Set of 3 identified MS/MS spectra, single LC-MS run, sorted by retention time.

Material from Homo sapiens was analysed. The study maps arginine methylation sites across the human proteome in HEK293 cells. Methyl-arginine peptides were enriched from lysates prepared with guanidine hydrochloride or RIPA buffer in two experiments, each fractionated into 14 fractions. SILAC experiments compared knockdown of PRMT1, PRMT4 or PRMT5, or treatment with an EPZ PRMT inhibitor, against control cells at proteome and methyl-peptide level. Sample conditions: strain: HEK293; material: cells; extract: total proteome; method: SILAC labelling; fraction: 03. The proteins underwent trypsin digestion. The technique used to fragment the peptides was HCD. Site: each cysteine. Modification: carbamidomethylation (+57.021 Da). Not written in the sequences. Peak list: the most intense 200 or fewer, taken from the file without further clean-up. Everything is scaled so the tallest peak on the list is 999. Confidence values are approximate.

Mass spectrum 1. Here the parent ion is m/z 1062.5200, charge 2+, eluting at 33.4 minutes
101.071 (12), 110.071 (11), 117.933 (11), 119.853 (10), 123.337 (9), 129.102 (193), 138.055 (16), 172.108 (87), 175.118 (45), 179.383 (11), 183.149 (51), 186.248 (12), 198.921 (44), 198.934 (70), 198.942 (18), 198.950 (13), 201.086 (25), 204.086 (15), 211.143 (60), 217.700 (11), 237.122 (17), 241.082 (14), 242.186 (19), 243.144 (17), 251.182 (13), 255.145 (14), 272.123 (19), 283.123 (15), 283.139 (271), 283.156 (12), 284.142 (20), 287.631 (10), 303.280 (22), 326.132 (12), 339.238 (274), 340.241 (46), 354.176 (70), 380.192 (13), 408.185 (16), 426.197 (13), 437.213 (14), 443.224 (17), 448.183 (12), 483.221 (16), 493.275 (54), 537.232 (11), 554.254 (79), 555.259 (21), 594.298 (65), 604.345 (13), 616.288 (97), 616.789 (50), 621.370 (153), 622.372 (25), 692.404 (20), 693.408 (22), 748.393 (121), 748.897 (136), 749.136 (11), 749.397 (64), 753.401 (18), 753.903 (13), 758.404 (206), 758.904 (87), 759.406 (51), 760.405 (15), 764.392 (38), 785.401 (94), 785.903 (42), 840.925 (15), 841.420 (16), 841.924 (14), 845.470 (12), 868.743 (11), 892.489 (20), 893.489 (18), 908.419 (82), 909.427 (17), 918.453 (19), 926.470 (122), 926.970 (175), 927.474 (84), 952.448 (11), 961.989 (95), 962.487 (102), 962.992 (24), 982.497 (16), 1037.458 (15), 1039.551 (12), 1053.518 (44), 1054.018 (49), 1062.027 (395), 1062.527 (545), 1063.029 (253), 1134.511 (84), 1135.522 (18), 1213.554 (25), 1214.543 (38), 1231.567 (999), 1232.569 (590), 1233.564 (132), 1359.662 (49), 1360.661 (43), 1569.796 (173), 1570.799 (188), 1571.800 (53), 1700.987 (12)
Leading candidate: AEAPGQPLKPPEGQEGFSQR picked at isotope +1 (probable, 90%)
Peak assignments: 1231.57 (y11) | 1232.57 (y11 isotope) | 1062.53 (prec^2 isotope) | 1062.03 (prec^2) | 339.24 (internal-PLK) | 283.14 (internal-PGQ) | 1063.03 (prec^2 2nd isotope) | 1570.80 (y14 isotope) | 926.97 (y17^2 isotope) | 1569.80 (y14) | 621.37 (internal-PGQPLK) | 1233.56 (y11 2nd isotope) | 926.47 (y17^2) | 962.49 (y18^2 isotope) | 616.29 (y11^2) | 961.99 (y18^2) | 785.40 (y14^2) | 1134.51 (y10) | 927.47 (y17^2 2nd isotope) | 908.42 (y8) | 554.25 (b6) | 354.18 (internal-APGQ) | 594.30 (y5) | 211.14 (internal-PL) | 493.28 (internal-PGQPL) | 1571.80 (y14 2nd isotope) | 183.15 (internal-PL-CO) | 616.79 (y11^2 isotope) | 1359.66 (y12) | 1054.02 (prec-NH3^2 isotope) | 340.24 (internal-PLK isotope) | 175.12 (y1) | 1053.52 (prec-NH3^2) | 1360.66 (y12 isotope) | 785.90 (y14^2 isotope) | 764.39 (b8) | 1214.54 (y11-NH3) | 201.09 (b2) | 622.37 (internal-PGQPLK isotope) | 1213.55 (y11-H2O) | 962.99 (y18^2 2nd isotope) | 555.26 (b6 isotope) | 284.14 (internal-PGQ isotope) | 892.49 (b9) | 272.12 (b3) | 242.19 (internal-LK) | 1135.52 (y10 isotope) | 893.49 (b9 isotope) | 909.43 (y8 isotope) | 408.19 (b5-H2O) | 841.42 (y15-NH3^2 isotope) | 840.93 (y15-NH3^2) | 1037.46 (y9) | 841.92 (y15-NH3^2 2nd isotope) | 426.20 (b5) | 380.19 (internal-PGQP) | 101.07 (imm Q) | 537.23 (b6-NH3)

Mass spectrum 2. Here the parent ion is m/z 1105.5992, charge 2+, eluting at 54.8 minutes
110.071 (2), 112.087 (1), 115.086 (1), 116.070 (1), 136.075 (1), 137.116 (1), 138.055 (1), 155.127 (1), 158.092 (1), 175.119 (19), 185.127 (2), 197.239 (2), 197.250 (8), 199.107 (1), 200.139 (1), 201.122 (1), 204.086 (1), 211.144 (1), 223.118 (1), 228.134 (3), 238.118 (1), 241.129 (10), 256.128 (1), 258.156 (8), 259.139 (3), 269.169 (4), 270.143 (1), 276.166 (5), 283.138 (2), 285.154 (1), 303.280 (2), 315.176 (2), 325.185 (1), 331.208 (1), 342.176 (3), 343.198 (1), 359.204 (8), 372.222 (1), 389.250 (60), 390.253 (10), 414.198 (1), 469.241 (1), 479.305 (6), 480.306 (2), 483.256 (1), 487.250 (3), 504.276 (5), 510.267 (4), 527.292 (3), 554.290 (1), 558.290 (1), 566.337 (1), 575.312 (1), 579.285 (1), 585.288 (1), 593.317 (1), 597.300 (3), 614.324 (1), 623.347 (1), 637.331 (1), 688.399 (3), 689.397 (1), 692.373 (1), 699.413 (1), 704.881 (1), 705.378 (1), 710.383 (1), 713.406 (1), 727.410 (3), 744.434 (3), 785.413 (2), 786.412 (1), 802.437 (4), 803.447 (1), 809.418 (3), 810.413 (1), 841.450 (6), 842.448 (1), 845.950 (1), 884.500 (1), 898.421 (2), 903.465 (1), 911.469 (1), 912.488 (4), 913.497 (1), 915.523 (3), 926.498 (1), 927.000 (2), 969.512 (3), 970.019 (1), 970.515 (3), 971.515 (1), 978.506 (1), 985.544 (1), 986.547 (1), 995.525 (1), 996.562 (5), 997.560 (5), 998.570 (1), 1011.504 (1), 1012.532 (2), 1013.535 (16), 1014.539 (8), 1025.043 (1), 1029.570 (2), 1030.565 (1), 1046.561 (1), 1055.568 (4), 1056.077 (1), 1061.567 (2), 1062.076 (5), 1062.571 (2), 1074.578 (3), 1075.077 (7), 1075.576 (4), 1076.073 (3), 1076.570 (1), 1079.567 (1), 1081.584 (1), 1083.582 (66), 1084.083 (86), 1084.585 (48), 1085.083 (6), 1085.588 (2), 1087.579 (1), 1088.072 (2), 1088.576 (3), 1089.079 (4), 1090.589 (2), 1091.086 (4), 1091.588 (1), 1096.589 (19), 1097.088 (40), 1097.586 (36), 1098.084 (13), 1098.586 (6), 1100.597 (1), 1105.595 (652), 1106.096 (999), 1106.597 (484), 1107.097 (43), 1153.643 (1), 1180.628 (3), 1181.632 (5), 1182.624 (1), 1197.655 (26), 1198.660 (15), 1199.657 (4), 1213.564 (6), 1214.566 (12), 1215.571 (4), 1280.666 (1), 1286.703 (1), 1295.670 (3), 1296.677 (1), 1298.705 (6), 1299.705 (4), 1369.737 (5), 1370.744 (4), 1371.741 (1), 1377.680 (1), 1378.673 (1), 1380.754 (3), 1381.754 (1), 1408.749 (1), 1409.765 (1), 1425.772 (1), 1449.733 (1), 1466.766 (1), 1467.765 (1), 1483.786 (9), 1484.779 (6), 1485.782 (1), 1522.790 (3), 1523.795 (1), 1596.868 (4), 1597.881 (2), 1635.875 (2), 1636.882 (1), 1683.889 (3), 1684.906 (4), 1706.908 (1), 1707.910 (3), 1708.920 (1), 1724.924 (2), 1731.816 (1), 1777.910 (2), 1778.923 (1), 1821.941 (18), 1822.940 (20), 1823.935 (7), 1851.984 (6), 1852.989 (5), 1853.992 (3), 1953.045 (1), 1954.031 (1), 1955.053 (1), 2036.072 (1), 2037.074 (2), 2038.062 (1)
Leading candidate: TRTPASINATPANINLADLTR (confident, 99%)
Peak assignments: 1106.10 (prec^2 isotope) | 1105.60 (prec^2) | 1106.60 (prec^2 2nd isotope) | 1083.58 (y10-NH3) | 389.25 (y3) | 1084.59 (y10-NH3 isotope) | 1107.10 (prec^2 3rd isotope) | 1097.09 (prec-NH3^2) | 1097.59 (prec-NH3^2 isotope) | 1197.66 (y11) | 1822.94 (b18 isotope) | 1096.59 (prec-H2O^2) | 175.12 (y1) | 1821.94 (b18) | 1013.54 (b10) | 1198.66 (y11 isotope) | 1098.08 (prec-NH3^2 2nd isotope) | 390.25 (y3 isotope) | 241.13 (b2-NH3) | 1483.79 (y14) | 258.16 (b2) | 1014.54 (b10 isotope) | 359.20 (b3) | 1823.94 (b18 2nd isotope) | 1484.78 (y14 isotope) | 841.45 (b8) | 1298.71 (y12) | 1098.59 (prec-NH3^2 3rd isotope) | 1851.98 (y18) | 1852.99 (y18 isotope) | 1181.63 (b12) | 276.17 (y2) | 1369.74 (y13) | 504.28 (y4) | 912.49 (b9) | 1199.66 (y11 2nd isotope) | 1299.71 (y12 isotope) | 1370.74 (y13 isotope) | 1596.87 (y15) | 802.44 (y7) | 1684.91 (y16 isotope) | 510.27 (b5-NH3) | 342.18 (b3-NH3) | 1683.89 (y16) | 527.29 (b5) | 1180.63 (y11-NH3) | 727.41 (b7) | 228.13 (internal-IN) | 915.52 (y8) | 1522.79 (b15) | 487.25 (y4-NH3) | 1380.75 (a14) | 1295.67 (b13) | 1853.99 (y18 2nd isotope) | 259.14 (y2-NH3) | 597.30 (b6-NH3) | 688.40 (y6) | 785.41 (y7-NH3) | 1029.57 (y9) | 1012.53 (y9-NH3) | 1085.59 (y10-NH3 2nd isotope) | 927.00 (y18^2 isotope) | 1635.88 (b16) | 1597.88 (y15 isotope) | 185.13 (internal-LA) | 283.14 (internal-PAN) | 372.22 (y3-NH3) | 1636.88 (b16 isotope) | 985.54 (a10) | 1953.05 (y19) | 1706.91 (b17) | 331.21 (a3) | 1408.75 (b14) | 158.09 (y1-NH3) | 1100.60 (y10) | 911.47 (b18^2) | 256.13 (internal-PAS) | 614.32 (b6) | 575.31 (y5) | 1046.56 (y20-NH3^2) | 699.41 (a7) | 1030.57 (y9 isotope) | 199.11 (internal-TP) | 623.35 (internal-PANINL) | 1296.68 (b13 isotope) | 926.50 (y18^2) | 1409.77 (b14 isotope) | 554.29 (internal-PASINA) | 803.45 (y7 isotope) | 200.14 (internal-IN-CO) | 1485.78 (y14 2nd isotope) | 995.53 (b10-H2O) | 1371.74 (y13 2nd isotope) | 1466.77 (y14-NH3) | 710.38 (b7-NH3) | 1523.80 (b15 isotope) | 913.50 (b9 isotope) | 2036.07 (b20) | 558.29 (y5-NH3) | 842.45 (b8 isotope) | 414.20 (internal-NLAD) | 1467.77 (y14-NH3 isotope) | 238.12 (internal-PAS-H2O) | 270.14 (internal-TPA) | 1381.75 (a14 isotope) | 986.55 (a10 isotope) | 689.40 (y6 isotope) | 201.12 (internal-SI) | 704.88 (b14^2) | 705.38 (b14^2 isotope) | 112.09 (imm R-NH3) | 786.41 (y7-NH3 isotope) | 483.26 (internal-PASIN)

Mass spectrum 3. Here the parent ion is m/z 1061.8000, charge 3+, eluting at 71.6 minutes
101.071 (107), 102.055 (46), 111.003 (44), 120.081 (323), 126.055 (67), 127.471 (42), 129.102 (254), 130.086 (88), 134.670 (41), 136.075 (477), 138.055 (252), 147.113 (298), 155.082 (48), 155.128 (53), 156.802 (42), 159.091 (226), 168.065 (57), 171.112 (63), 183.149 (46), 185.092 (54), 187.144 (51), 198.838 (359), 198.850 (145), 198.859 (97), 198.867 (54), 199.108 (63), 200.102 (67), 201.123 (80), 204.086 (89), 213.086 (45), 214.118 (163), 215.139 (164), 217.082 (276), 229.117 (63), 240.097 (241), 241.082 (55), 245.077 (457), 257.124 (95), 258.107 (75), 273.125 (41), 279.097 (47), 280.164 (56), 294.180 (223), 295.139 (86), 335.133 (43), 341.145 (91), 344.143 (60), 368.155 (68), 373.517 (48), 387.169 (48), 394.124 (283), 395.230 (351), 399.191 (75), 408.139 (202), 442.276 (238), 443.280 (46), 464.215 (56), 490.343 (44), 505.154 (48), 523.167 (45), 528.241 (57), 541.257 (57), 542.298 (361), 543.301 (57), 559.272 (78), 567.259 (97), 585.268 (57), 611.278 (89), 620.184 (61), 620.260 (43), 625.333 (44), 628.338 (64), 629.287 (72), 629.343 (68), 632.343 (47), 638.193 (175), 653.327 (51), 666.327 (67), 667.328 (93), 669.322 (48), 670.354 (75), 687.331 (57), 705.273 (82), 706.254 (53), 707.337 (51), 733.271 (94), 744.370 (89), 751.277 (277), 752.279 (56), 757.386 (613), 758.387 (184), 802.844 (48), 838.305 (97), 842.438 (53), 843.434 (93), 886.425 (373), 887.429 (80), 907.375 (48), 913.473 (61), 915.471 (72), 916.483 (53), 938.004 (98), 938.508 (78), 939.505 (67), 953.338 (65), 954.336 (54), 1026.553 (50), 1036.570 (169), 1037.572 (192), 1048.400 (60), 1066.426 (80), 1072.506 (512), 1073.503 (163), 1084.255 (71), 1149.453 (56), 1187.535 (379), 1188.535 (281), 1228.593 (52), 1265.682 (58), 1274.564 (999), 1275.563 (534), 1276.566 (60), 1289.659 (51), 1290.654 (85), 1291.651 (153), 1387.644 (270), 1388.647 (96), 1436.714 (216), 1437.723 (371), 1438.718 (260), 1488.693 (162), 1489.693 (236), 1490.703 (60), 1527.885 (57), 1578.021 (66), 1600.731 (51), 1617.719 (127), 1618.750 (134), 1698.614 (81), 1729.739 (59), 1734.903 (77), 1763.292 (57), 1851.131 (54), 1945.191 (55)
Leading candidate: DEYDDLSDLTAAQQETLSDWESQFTFK picked at isotope +1 (probable, 85%); or none of these (unlikely, 15%)
Peak assignments: 1274.56 (y10) | 757.39 (y6) | 1275.56 (y10 isotope) | 1072.51 (y8) | 136.08 (imm Y) | 245.08 (b2) | 1187.54 (y9) | 886.43 (y7) | 542.30 (y4) | 395.23 (y3) | 120.08 (imm F) | 147.11 (y1) | 394.12 (internal-YDD) | 1188.54 (y9 isotope) | 751.28 (b6) | 217.08 (a2) | 1387.64 (y11) | 129.10 (y1-H2O) | 240.10 (internal-QE-H2O) | 1489.69 (y12 isotope) | 159.09 (imm W) | 294.18 (y2) | 408.14 (b3) | 758.39 (y6 isotope) | 638.19 (b5) | 215.14 (internal-LT) | 1073.50 (y8 isotope) | 1488.69 (y12) | 101.07 (imm Q) | 838.31 (b7) | 1388.65 (y11 isotope) | 257.12 (internal-QQ) | 733.27 (b6-H2O) | 130.09 (y1-NH3) | 1066.43 (b9) | 887.43 (y7 isotope) | 201.12 (internal-LS) | 670.35 (y5) | 258.11 (internal-QE) | 200.10 (internal-AQ) | 953.34 (b8) | 229.12 (internal-DL) | 620.18 (b5-H2O) | 344.14 (internal-DDL) | 1048.40 (b9-H2O) | 1276.57 (y10 2nd isotope) | 1490.70 (y12 2nd isotope) | 585.27 (y9-H2O^2) | 528.24 (y8-NH3^2) | 543.30 (y4 isotope) | 752.28 (b6 isotope) | 1149.45 (b10-H2O) | 464.22 (internal-SQFT) | 954.34 (b8 isotope) | 187.14 (internal-LT-CO) | 1600.73 (y13-NH3) | 653.33 (y5-NH3) | 505.15 (b4-H2O) | 279.10 (internal-YD) | 102.06 (imm E) | 523.17 (b4)